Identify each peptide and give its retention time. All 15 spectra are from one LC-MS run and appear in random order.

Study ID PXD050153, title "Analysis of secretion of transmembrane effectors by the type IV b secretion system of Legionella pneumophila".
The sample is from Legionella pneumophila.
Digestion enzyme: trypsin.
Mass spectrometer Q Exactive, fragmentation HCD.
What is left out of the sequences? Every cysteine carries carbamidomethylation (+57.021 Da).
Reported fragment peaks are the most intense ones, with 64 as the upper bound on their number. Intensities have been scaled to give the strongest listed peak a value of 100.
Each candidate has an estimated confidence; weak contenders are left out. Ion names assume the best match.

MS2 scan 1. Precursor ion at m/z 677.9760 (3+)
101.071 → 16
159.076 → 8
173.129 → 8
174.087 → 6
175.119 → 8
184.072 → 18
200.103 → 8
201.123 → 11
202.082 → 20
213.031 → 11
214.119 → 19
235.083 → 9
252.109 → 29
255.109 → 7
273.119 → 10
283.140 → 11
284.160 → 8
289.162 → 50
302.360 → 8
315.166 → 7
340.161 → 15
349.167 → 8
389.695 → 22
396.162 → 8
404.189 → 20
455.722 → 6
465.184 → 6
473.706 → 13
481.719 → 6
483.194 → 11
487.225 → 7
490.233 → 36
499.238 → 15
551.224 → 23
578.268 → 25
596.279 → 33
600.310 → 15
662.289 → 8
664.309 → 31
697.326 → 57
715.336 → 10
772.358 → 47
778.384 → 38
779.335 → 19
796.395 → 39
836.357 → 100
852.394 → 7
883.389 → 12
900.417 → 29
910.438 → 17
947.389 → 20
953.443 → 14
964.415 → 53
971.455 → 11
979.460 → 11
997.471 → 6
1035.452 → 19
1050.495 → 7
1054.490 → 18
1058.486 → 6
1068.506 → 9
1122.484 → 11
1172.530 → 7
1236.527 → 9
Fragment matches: 175.119 is y1 +R | 289.162 is y2 +N | 404.189 is y3 +D | 551.224 is y4 +M[+15.9949] | 664.309 is y5 +L | 779.335 is y6 +D | 836.357 is y7 +G | 964.415 is y8 +Q | 1035.452 is y9 +A | 1122.484 is y10 +S | 1236.527 is y11 +N | 252.109 is b2 +NH | 396.162 is b4 +GS | 483.194 is b5 +S | 596.279 is b6 +I | 697.326 is b7 +T | 349.167 is b7 2+ | 796.395 is b8 +V | 910.438 is b9 +N | 455.722 is b9 2+ | 997.471 is b10 +S | 499.238 is b10 2+ | 1068.506 is b11 +A | 487.225 is y4-CH4SO | 600.310 is y5-CH4SO | 715.336 is y6-CH4SO | 772.358 is y7-CH4SO | 900.417 is y8-CH4SO | 947.389 is y8-NH3 | 473.706 is y8-H2O 2+ | 971.455 is y9-CH4SO | 1058.486 is y10-CH4SO | 1172.530 is y11-CH4SO | 235.083 is b2-NH3 | 465.184 is b5-H2O | 578.268 is b6-H2O | 340.161 is b7-H2O 2+ | 778.384 is b8-H2O | 389.695 is b8-H2O 2+ | 979.460 is b10-H2O | 490.233 is b10-H2O 2+ | 1050.495 is b11-H2O | 159.076 is internal SA | 173.129 is internal SI-CO | 174.087 is internal NS-CO | 184.072 is internal NS-H2O | 200.103 is internal AQ | 201.123 is internal SI | 202.082 is internal NS | 214.119 is internal VN | 255.109 is internal NSA-H2O | 273.119 is internal NSA | 315.166 is internal TVN | 101.071 is immonium Q
Peptide: NHGSSITVNSAQGDLM[+15.9949]DNR (0.99)
RT (min): 15.8

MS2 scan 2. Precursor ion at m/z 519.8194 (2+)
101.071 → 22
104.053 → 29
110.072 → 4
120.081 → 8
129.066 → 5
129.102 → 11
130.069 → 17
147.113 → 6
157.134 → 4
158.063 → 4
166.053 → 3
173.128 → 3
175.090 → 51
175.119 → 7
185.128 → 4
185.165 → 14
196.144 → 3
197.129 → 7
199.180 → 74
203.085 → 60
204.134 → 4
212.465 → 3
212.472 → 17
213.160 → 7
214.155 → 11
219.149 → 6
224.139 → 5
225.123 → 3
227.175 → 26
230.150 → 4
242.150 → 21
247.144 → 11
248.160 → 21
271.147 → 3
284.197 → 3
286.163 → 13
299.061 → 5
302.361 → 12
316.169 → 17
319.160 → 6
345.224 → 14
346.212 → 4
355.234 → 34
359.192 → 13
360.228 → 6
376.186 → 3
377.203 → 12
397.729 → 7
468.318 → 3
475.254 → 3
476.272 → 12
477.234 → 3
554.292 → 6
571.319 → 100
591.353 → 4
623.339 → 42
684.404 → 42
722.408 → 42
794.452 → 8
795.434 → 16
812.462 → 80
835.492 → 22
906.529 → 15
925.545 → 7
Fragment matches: 175.119 is y1 +R | 345.224 is y3 +GL | 571.319 is y5 +PE | 286.163 is y5 2+ | 684.404 is y6 +L | 812.462 is y7 +Q | 925.545 is y8 +I | 227.175 is b2 +II | 355.234 is b3 +Q | 468.318 is b4 +L | 554.292 is y5-NH3 | 794.452 is y7-H2O | 795.434 is y7-NH3 | 397.729 is y7-H2O 2+ | 199.180 is a2 | 214.155 is internal IQ-CO | 242.150 is internal IQ | 101.071 is immonium Q
Peptide: IIQLPEGLR (0.99)
Probable co-eluting peptide: MAIVFVETK/2 at m/z 519.29, with 147.113 is y1 | 203.085 is b2 | 248.160 is y2 | 316.169 is b3 | 377.203 is y3 | 476.272 is y4 | 623.339 is y5 | 722.408 is y6 | 835.492 is y7 | 906.529 is y8
RT (min): 32.3

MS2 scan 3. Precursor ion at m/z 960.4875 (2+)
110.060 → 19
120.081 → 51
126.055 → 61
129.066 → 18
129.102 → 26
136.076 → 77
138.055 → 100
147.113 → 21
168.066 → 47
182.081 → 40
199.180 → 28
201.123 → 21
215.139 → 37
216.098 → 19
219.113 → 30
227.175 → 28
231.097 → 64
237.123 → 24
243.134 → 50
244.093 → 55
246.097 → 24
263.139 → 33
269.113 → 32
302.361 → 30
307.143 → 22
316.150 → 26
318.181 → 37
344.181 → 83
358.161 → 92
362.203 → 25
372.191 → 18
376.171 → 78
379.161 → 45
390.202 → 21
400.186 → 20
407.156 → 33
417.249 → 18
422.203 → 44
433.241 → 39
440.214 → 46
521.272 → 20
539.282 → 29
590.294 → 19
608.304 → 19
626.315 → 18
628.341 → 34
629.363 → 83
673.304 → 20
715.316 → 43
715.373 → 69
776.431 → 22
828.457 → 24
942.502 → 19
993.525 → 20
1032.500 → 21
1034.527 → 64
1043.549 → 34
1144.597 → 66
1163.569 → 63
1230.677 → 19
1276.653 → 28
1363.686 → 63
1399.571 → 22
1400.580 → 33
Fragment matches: 147.113 is y1 +K | 362.203 is y3 +NT | 433.241 is y4 +A | 629.363 is y6 +PV | 776.431 is y7 +F | 1034.527 is y10 +GSN | 1163.569 is y11 +E | 1276.653 is y12 +I | 1363.686 is y13 +S | 243.134 is b2 +EL | 129.102 is y1-H2O | 440.214 is b5-H2O | 539.282 is b6-H2O | 626.315 is b7-H2O | 215.139 is a2 | 216.098 is internal GGT | 120.081 is immonium F
Peptide: ELGGTVSIEGSNFPVANTK (0.99)
RT (min): 32.1

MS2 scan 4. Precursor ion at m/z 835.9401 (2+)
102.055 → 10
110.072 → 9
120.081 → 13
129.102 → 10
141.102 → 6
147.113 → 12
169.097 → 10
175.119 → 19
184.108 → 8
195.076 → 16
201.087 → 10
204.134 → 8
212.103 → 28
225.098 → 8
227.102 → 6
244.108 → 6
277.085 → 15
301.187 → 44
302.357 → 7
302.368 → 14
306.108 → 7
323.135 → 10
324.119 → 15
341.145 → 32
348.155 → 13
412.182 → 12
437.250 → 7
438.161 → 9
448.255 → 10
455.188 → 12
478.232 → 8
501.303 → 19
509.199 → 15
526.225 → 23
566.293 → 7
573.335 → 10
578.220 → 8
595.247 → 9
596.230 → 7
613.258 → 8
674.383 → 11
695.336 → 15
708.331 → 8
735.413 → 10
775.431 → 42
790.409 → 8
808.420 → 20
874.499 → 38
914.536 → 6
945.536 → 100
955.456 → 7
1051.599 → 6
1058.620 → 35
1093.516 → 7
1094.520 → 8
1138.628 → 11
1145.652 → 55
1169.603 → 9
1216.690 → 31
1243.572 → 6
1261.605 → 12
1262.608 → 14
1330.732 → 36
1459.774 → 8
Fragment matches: 175.119 is y1 +R | 573.335 is y5 | 674.383 is y6 +T | 775.431 is y7 +T | 874.499 is y8 +V | 945.536 is y9 +A | 1058.620 is y10 +I | 1145.652 is y11 +S | 1216.690 is y12 +A | 1330.732 is y13 +N | 1459.774 is y14 +E | 212.103 is b2 +NP | 341.145 is b3 +E | 455.188 is b4 +N | 526.225 is b5 +A | 613.258 is b6 +S | 195.076 is b2-NH3 | 323.135 is b3-H2O | 324.119 is b3-NH3 | 438.161 is b4-NH3 | 509.199 is b5-NH3 | 595.247 is b6-H2O | 596.230 is b6-NH3 | 708.331 is b7-H2O | 184.108 is a2 | 227.102 is internal PE | 412.182 is internal PENA | 102.055 is immonium E
Peptide: NPENASIAVTTGLLDR (0.99)
Probable co-eluting peptide: HSVIEEIM[+15.9949]EASPATSAEQEFPGK/3 at m/z 835.06, with 147.113 is y1 | 204.134 is y2 | 225.098 is b2 | 301.187 is y3 | 437.250 is b4 | 448.255 is y4 | 566.293 is b5 | 695.336 is b6 | 808.420 is b7 | 955.456 is b8 | 1093.516 is y10 | 1261.605 is y12
RT (min): 35.3

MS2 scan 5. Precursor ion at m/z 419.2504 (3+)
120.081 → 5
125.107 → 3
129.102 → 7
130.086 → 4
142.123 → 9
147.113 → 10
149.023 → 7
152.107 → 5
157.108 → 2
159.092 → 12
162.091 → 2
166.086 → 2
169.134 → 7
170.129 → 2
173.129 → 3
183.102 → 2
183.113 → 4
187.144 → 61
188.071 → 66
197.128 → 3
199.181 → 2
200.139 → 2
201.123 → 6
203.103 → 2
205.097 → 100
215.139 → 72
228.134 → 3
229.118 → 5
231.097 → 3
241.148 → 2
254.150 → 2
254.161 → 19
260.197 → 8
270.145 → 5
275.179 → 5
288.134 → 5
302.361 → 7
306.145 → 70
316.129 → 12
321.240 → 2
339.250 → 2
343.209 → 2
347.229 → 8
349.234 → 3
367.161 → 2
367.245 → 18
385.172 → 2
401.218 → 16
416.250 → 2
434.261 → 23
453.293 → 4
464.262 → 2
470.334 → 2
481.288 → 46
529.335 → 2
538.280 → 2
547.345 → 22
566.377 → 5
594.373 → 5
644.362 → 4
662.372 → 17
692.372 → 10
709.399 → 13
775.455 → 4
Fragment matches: 147.113 is y1 +K | 260.197 is y2 +L | 347.229 is y3 +S | 434.261 is y4 +S | 547.345 is y5 +L | 662.372 is y6 +D | 775.455 is y7 +L | 254.161 is b2 +RP | 367.245 is b3 +I | 481.288 is b4 +N | 241.148 is b4 2+ | 594.373 is b5 +L | 709.399 is b6 +D | 129.102 is y1-H2O | 130.086 is y1-NH3 | 416.250 is y4-H2O | 529.335 is y5-H2O | 644.362 is y6-H2O | 349.234 is b3-H2O | 464.262 is b4-NH3 | 692.372 is b6-NH3 | 339.250 is a3 | 453.293 is a4 | 566.377 is a5
Peptide: RPINLDLSSLK (0.99)
RT (min): 28.9

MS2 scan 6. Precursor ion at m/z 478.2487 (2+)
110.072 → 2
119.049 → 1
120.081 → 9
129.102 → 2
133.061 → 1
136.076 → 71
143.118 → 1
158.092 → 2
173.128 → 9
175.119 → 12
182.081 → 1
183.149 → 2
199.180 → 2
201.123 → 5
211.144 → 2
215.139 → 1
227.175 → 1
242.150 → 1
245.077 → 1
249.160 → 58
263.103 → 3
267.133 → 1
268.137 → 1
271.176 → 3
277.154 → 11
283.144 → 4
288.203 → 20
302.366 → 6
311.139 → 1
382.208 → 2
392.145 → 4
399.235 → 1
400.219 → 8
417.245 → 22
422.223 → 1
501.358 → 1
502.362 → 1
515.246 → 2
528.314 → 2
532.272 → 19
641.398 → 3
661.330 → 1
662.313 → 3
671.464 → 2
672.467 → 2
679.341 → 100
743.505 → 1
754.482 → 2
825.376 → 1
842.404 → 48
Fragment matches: 175.119 is y1 +R | 288.203 is y2 +L | 417.245 is y3 +E | 532.272 is y4 +D | 679.341 is y5 +F | 842.404 is y6 +Y | 277.154 is b2 +IY | 158.092 is y1-NH3 | 271.176 is y2-NH3 | 399.235 is y3-H2O | 400.219 is y3-NH3 | 515.246 is y4-NH3 | 661.330 is y5-H2O | 662.313 is y5-NH3 | 825.376 is y6-NH3 | 249.160 is a2 | 245.077 is internal DE | 263.103 is internal FD | 283.144 is internal YF-CO | 311.139 is internal YF | 392.145 is internal FDE | 120.081 is immonium F | 136.076 is immonium Y
Peptide: IYFDELR (0.99)
RT (min): 30.0

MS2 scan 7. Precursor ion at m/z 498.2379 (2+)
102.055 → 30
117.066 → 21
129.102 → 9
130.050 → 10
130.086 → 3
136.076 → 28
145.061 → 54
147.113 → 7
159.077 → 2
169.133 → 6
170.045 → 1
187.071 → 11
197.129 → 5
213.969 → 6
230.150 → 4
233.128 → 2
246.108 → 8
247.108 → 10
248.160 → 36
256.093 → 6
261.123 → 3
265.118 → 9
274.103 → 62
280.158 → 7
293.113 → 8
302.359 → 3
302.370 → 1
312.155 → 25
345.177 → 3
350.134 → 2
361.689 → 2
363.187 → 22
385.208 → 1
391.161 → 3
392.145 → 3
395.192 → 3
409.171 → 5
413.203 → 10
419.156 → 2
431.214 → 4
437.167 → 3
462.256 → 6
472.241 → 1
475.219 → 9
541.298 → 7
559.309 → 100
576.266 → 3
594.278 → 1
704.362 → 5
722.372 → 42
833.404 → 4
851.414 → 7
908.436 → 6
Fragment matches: 147.113 is y1 +K | 248.160 is y2 +T | 363.187 is y3 +D | 462.256 is y4 +V | 559.309 is y5 +P | 280.158 is y5 2+ | 722.372 is y6 +Y | 361.689 is y6 2+ | 851.414 is y7 +E | 908.436 is y8 +G | 145.061 is b2 +SG | 274.103 is b3 +E | 437.167 is b4 +Y | 129.102 is y1-H2O | 130.086 is y1-NH3 | 230.150 is y2-H2O | 345.177 is y3-H2O | 541.298 is y5-H2O | 704.362 is y6-H2O | 833.404 is y7-H2O | 256.093 is b3-H2O | 419.156 is b4-H2O | 117.066 is a2 | 246.108 is a3 | 409.171 is a4 | 159.077 is internal GE-CO | 169.133 is internal PV-CO | 187.071 is internal GE | 197.129 is internal PV | 233.128 is internal YP-CO | 261.123 is internal YP | 265.118 is internal EY-CO | 293.113 is internal EY | 312.155 is internal PVD | 350.134 is internal GEY | 413.203 is internal PVDT | 475.219 is internal YPVD | 102.055 is immonium E | 136.076 is immonium Y
Peptide: SGEYPVDTK (0.99)
RT (min): 12.0

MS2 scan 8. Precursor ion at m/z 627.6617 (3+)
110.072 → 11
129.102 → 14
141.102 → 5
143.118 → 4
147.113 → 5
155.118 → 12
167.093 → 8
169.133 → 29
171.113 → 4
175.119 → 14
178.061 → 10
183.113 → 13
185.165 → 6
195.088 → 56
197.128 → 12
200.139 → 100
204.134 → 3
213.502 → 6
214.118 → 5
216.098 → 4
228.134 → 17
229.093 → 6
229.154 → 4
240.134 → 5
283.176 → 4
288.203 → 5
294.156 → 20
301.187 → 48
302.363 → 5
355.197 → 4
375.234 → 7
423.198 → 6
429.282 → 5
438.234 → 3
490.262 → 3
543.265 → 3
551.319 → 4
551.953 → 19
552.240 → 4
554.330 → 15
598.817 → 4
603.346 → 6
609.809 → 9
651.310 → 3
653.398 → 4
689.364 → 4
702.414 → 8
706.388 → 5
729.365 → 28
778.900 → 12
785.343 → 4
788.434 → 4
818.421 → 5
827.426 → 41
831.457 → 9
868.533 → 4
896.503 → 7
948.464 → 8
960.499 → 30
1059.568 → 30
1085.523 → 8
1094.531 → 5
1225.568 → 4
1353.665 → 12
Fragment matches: 147.113 is y1 +K | 204.134 is y2 +G | 301.187 is y3 +P | 429.282 is y4 +K | 689.364 is y6 +EM | 788.434 is y7 +V | 948.464 is y8 +C | 1085.523 is y9 +H | 543.265 is y9 2+ | 729.365 is y13 2+ | 778.900 is y14 2+ +V | 827.426 is y15 2+ +P | 551.953 is y15 3+ | 228.134 is b2 +NI | 129.102 is y1-H2O | 283.176 is y3-H2O | 818.421 is y15-H2O 2+ | 200.139 is a2 | 355.197 is internal PVGT | 110.072 is immonium H
Peptide: NIPVGTTIHCVEMKPGK (0.99)
RT (min): 21.2

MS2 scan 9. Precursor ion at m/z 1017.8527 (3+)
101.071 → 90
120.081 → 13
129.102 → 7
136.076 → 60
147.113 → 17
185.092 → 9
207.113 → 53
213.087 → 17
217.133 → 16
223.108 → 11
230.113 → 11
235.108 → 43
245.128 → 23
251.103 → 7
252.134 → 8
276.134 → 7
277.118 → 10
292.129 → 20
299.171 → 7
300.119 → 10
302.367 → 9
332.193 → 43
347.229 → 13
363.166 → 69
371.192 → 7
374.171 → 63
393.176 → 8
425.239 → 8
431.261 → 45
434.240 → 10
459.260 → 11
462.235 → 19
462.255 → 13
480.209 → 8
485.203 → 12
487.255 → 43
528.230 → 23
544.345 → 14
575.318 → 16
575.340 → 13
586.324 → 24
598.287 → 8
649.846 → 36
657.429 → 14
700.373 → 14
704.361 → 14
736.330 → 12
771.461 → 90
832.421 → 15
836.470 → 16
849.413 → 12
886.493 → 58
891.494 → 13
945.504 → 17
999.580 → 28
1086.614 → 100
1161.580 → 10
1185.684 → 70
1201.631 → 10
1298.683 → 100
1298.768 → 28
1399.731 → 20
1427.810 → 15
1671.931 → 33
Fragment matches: 147.113 is y1 +K | 347.229 is y3 +SL | 462.255 is y4 +D | 575.340 is y5 +L | 771.461 is y7 +PV | 886.493 is y8 +D | 999.580 is y9 +L | 1086.614 is y10 +S | 1201.631 is y11 +D | 1298.683 is y12 +P | 649.846 is y12 2+ | 1399.731 is y13 +T | 700.373 is y13 2+ | 235.108 is b2 +YA | 363.166 is b3 +Q | 462.235 is b4 +V | 575.318 is b5 +L | 704.361 is b6 +E | 832.421 is b7 +Q | 945.504 is b8 +L | 1161.580 is b10 +TD | 129.102 is y1-H2O | 207.113 is a2 | 434.240 is a4 | 185.092 is internal PD-CO | 213.087 is internal PD | 223.108 is internal SY-CO | 230.113 is internal QT | 251.103 is internal SY | 292.129 is internal YQ | 299.171 is internal AQV | 300.119 is internal PDS | 371.192 is internal LEQ | 393.176 is internal YQT | 425.239 is internal LDPV | 480.209 is internal SYQT | 528.230 is internal PDSLD | 101.071 is immonium Q | 136.076 is immonium Y
Peptide: YAQVLEQLTDLSYQTPDSLDPVLDSLK (0.99)
RT (min): 50.2

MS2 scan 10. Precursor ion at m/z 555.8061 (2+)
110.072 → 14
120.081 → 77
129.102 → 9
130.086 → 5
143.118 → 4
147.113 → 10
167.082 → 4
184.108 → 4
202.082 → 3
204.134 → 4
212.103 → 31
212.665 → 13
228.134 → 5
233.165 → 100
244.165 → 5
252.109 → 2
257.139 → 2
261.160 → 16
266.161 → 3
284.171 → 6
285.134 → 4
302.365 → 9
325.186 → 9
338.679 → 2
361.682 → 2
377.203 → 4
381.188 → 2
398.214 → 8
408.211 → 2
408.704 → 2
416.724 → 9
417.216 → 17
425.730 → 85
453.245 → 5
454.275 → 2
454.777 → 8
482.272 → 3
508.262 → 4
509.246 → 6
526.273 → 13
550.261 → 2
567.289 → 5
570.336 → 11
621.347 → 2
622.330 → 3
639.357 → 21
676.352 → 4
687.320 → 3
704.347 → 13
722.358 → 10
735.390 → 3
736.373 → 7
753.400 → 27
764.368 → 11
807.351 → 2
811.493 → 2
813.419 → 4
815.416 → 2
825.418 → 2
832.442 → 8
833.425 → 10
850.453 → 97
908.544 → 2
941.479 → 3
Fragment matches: 147.113 is y1 +K | 284.171 is y2 +H | 398.214 is y3 +N | 526.273 is y4 +Q | 639.357 is y5 +I | 753.400 is y6 +N | 377.203 is y6 2+ | 850.453 is y7 +P | 425.730 is y7 2+ | 482.272 is y8 2+ +L | 261.160 is b2 +FL | 129.102 is y1-H2O | 130.086 is y1-NH3 | 266.161 is y2-H2O | 381.188 is y3-NH3 | 508.262 is y4-H2O | 509.246 is y4-NH3 | 622.330 is y5-NH3 | 736.373 is y6-NH3 | 833.425 is y7-NH3 | 417.216 is y7-NH3 2+ | 233.165 is a2 | 184.108 is internal PN-CO | 212.103 is internal PN | 228.134 is internal NI | 252.109 is internal NH | 325.186 is internal LPN | 453.245 is internal PNIQ | 567.289 is internal PNIQN | 704.347 is internal PNIQNH | 110.072 is immonium H | 120.081 is immonium F
Peptide: FLPNIQNHK (0.99)
RT (min): 17.1

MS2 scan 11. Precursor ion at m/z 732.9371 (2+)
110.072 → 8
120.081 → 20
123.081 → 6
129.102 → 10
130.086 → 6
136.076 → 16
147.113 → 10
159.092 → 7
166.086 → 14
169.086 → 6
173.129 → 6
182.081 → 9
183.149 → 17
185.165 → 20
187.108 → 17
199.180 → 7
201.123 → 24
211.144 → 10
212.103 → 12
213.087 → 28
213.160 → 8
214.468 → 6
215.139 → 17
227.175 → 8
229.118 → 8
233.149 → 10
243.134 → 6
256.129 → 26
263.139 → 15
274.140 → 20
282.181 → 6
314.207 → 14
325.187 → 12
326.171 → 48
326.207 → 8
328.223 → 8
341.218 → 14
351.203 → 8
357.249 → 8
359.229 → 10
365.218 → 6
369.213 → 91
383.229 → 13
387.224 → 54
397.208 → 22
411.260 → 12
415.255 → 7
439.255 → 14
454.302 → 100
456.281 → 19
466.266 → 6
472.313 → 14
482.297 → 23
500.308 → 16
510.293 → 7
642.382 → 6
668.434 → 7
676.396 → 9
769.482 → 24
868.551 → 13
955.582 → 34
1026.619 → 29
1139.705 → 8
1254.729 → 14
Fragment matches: 147.113 is y1 +K | 357.249 is y3 +PI | 454.302 is y4 +P | 668.434 is y6 +TL | 769.482 is y7 +T | 868.551 is y8 +V | 955.582 is y9 +S | 1026.619 is y10 +A | 1139.705 is y11 +L | 1254.729 is y12 +D | 676.396 is y13 2+ +P | 211.144 is b2 +LP | 326.171 is b3 +D | 439.255 is b4 +L | 510.293 is b5 +A | 129.102 is y1-H2O | 130.086 is y1-NH3 | 183.149 is a2 | 411.260 is a4 | 482.297 is a5 | 397.208 is internal PDLA | 415.255 is internal VTTL
Peptide: LPDLASVTTLPPIK (0.99)
RT (min): 43.2

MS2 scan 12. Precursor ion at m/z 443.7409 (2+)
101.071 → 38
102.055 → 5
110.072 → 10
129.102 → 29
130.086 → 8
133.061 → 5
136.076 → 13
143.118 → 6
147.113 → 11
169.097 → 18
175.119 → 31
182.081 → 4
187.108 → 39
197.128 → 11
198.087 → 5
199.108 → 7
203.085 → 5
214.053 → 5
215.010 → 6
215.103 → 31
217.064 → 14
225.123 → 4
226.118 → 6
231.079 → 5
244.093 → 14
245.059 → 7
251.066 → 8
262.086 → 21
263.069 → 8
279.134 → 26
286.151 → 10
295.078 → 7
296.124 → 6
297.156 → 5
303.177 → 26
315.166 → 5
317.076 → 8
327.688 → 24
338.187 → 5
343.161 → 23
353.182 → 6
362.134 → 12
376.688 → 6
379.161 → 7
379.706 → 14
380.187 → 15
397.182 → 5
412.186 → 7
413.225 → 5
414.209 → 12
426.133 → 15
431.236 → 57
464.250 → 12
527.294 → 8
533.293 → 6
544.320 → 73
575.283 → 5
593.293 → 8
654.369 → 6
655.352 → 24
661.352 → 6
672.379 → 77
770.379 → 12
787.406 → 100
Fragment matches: 175.119 is y1 +R | 303.177 is y2 +Q | 431.236 is y3 +Q | 544.320 is y4 +L | 672.379 is y5 +Q | 787.406 is y6 +D | 215.103 is b2 +VD | 343.161 is b3 +Q | 286.151 is y2-NH3 | 413.225 is y3-H2O | 414.209 is y3-NH3 | 527.294 is y4-NH3 | 655.352 is y5-NH3 | 770.379 is y6-NH3 | 187.108 is a2 | 315.166 is a3 | 244.093 is internal DQ | 101.071 is immonium Q
Peptide: VDQLQQR (0.99)
RT (min): 9.0

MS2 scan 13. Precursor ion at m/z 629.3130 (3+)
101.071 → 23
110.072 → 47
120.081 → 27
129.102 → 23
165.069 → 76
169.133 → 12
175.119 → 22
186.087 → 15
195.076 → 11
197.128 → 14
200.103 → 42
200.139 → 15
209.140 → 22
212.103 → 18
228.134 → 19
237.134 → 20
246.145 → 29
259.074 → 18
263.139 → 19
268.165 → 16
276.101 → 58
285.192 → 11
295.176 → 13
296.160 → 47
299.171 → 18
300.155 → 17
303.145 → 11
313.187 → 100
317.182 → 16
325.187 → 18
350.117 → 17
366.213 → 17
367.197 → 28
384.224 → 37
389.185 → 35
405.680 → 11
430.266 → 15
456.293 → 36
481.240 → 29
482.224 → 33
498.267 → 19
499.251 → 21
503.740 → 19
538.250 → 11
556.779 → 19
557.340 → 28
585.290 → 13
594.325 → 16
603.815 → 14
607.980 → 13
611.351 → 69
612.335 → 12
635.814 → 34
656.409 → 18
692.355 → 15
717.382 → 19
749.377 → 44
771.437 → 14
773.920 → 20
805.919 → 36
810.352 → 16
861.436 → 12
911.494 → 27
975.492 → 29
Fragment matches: 175.119 is y1 +R | 456.293 is y4 +PAL | 557.340 is y5 +T | 656.409 is y6 +V | 771.437 is y7 +D | 975.492 is y9 +GM[+15.9949] | 556.779 is y10 2+ +H | 585.290 is y11 2+ +G | 635.814 is y12 2+ +T | 692.355 is y13 2+ +I | 749.377 is y14 2+ +N | 805.919 is y15 2+ +I | 276.101 is b2 +M[+15.9949]Q | 389.185 is b3 +I | 911.494 is y9-CH4SO | 603.815 is y12-CH4SO 2+ | 717.382 is y14-CH4SO 2+ | 773.920 is y15-CH4SO 2+ | 861.436 is y16-NH3 2+ | 212.103 is b2-CH4SO | 259.074 is b2-NH3 | 325.187 is b3-CH4SO | 607.980 is prec-CH4SO 3+ | 101.071 is immonium Q | 110.072 is immonium H
Peptide: M[+15.9949]QINITGHGM[+15.9949]DVTPALR (0.99)
RT (min): 23.4

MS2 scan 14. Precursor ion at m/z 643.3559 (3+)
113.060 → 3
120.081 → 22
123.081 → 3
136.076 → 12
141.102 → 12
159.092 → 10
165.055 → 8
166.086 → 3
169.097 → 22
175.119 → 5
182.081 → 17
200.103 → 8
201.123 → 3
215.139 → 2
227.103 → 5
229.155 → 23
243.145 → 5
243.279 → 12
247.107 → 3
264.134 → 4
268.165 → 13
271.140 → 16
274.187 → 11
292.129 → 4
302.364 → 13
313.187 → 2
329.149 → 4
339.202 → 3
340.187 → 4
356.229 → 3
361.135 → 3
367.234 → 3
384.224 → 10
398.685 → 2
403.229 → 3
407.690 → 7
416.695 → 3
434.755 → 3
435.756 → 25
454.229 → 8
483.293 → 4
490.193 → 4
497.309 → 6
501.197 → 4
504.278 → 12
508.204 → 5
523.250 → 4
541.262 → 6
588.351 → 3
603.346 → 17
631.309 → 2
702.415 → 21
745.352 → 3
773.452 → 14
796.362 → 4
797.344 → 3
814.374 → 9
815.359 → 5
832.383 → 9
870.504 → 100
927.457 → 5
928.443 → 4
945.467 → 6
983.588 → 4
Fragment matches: 175.119 is y1 +R | 274.187 is y2 +V | 403.229 is y3 +E | 504.278 is y4 +T | 603.346 is y5 +V | 702.415 is y6 +V | 773.452 is y7 +A | 870.504 is y8 +P | 435.756 is y8 2+ | 983.588 is y9 +I | 292.129 is b2 +QY | 631.309 is b5 +PEL | 745.352 is b6 +N | 832.383 is b7 +S | 945.467 is b8 +L | 483.293 is y9-H2O 2+ | 501.197 is b4-NH3 | 814.374 is b7-H2O | 815.359 is b7-NH3 | 927.457 is b8-H2O | 928.443 is b8-NH3 | 264.134 is a2 | 141.102 is internal PA-CO | 169.097 is internal PA | 201.123 is internal SL | 227.103 is internal PE | 268.165 is internal PAV | 340.187 is internal PEL | 367.234 is internal PAVV | 454.229 is internal PELN | 541.262 is internal PELNS | 136.076 is immonium Y
Peptide: QYPELNSLIPAVVTEVR (0.99)
RT (min): 49.8

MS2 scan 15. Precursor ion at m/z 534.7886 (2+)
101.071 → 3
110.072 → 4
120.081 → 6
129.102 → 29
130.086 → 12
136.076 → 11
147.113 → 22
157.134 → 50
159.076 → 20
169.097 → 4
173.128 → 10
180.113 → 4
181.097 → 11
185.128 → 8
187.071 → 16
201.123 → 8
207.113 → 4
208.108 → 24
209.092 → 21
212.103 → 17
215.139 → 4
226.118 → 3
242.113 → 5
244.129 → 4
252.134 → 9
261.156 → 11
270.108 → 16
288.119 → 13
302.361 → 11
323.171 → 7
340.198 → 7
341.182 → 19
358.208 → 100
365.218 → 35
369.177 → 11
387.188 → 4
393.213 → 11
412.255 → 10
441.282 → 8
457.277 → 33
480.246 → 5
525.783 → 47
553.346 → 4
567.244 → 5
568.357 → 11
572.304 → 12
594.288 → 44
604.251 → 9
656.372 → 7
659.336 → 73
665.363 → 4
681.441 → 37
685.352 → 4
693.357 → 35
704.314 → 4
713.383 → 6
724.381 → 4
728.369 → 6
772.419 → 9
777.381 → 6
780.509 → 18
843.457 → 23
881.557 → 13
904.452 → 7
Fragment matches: 147.113 is y1 +K | 261.156 is y2 +N | 358.208 is y3 +P | 457.277 is y4 +V | 572.304 is y5 +D | 659.336 is y6 +S | 772.419 is y7 +I | 843.457 is y8 +A | 226.118 is b2 +QP | 129.102 is y1-H2O | 130.086 is y1-NH3 | 244.129 is y2-NH3 | 340.198 is y3-H2O | 341.182 is y3-NH3 | 208.108 is b2-H2O | 209.092 is b2-NH3 | 393.213 is b4-NH3 | 480.246 is b5-NH3 | 594.288 is b6-H2O | 693.357 is b7-H2O | 904.452 is b9-H2O | 101.071 is a1 | 525.783 is prec-H2O 2+ | 157.134 is internal AI-CO | 169.097 is internal PA | 173.128 is internal IS-CO | 185.128 is internal AI | 201.123 is internal IS | 212.103 is internal PN | 387.188 is internal AISD
Peptide: QPAISDVPNK (0.99)
RT (min): 14.1